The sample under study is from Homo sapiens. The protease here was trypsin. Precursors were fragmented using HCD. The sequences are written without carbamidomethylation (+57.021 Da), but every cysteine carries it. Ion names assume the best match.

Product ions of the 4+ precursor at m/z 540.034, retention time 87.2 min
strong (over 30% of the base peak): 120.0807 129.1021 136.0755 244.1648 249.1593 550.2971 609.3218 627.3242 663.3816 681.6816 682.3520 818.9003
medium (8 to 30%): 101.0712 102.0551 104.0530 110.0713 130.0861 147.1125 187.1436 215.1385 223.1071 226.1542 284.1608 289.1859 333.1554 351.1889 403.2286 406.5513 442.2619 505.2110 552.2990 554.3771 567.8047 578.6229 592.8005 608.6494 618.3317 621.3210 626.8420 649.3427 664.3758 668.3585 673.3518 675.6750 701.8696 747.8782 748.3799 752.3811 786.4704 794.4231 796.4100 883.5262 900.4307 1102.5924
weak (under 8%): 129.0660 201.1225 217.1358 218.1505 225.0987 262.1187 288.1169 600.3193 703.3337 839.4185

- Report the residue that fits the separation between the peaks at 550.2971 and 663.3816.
  Measured gap 113.0845 versus residue mass 113.0841: a match to leucine or isoleucine (L/I).

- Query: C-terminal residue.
  Lysine (K)

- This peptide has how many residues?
  Its length is 20 residues.

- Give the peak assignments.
  - y1 +K, 147.1125
- y2 +A, 218.1505
- y3 +A, 289.1859
- y4 +N, 403.2286
- y5 +F, 550.2971
- y6 +I, 663.3816
- y7 +M, 794.4231
- b5, 554.3771
- b11(2+), 567.8047
- b12(2+) +T, 618.3317
- b13(2+) +Q, 682.3520
- b14(2+) +M, 747.8782
- y1-H2O, 129.1021
- y1-NH3, 130.0861
- y2-NH3, 201.1225
- b12-H2O(2+), 609.3218
- b13-H2O(2+), 673.3518
- internal-FNA, 333.1554
- immonium Q, 101.0712
- immonium M, 104.0530
- immonium H, 110.0713
- immonium F, 120.0807
- b14(2+) iso1, 748.3799

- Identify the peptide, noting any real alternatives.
  GRVKLPSHSDGTQMIFNAAK
Estimated confidence: 99%
Not ruled out: n/a

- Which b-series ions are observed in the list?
  b5, b11, b12, b13 and b14.

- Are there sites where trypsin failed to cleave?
  Count: 2. Location: after R2 and K4.

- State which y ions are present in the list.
  y1, y2, y3, y4, y5, y6 and y7.

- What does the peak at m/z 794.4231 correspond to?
  m/z 794.4231 is identified as y7, representing the last 7 residues (MIFNAAK), charge 1+.